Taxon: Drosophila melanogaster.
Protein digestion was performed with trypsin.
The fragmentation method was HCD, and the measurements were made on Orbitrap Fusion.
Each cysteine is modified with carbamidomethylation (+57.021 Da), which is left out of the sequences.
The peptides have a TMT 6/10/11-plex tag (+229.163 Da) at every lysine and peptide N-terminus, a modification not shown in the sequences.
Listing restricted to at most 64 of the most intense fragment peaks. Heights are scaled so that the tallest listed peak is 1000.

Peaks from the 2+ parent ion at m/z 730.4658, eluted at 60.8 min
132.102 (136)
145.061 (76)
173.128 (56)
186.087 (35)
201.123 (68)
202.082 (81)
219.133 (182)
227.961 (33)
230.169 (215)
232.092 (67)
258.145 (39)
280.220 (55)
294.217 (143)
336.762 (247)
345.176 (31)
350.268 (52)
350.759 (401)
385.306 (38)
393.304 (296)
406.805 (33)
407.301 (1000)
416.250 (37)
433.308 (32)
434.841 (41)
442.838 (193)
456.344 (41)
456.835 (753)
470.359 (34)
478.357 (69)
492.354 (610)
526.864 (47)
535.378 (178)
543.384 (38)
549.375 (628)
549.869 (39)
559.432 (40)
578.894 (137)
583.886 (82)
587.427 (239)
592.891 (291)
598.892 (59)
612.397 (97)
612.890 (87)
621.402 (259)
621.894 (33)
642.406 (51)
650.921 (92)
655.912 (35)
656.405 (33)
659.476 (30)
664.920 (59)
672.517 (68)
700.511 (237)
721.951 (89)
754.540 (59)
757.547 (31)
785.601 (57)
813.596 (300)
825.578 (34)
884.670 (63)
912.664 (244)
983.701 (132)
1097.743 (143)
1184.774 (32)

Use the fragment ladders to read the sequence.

Neutral mass 1458.917 Da (precursor m/z 730.4658, 2+).

b ions in order from the N-terminus, measured from a proton (1.007):
b1 587.427: +586.420 = K(+229.16) with the terminal +229.16
b2 700.511: +113.084 = L/I
b3 813.596: +113.085 = L/I
b4 912.664: +99.068 = V
b5 983.701: +71.037 = A
b6 1097.743: +114.042 = N
b7 1184.774: +87.031 = S
End of the b ladder to MH+ - H2O: 257.14 = possibly R + T

What the steps support is KLLVANS[257.14]; they leave the rest open. L = Leu or Ile.

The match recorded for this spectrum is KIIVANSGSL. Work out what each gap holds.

Gap 257.14 -> GSL (257.138)
Total: 1458.918 Da calculated, 1458.917 Da from the precursor.

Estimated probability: 0.99
Fragment ions: 549.375: b6^2; 492.354: b5^2; 813.596: b3; 592.891: b7^2; 621.402: b8^2; 912.664: b4; 587.427: b1; 700.511: b2; 230.169: cleaved tag; 219.133: y2; 1097.743: b6; 132.102: y1; 983.701: b5; 612.397: b8-H2O^2; 721.951: precursor-NH3^2; 612.890: b8-NH3^2; 583.886: b7-H2O^2; 202.082: internal-NS; 145.061: internal-SG; 201.123: y2-H2O; 672.517: a2; 232.092: internal-SGS; 884.670: a4; 664.920: b9^2; 785.601: a3; 559.432: a1; 258.145: y3-H2O; 186.087: internal-AN; 655.912: b9-H2O^2; 656.405: b9-NH3^2; 1184.774: b7; 345.176: y4-H2O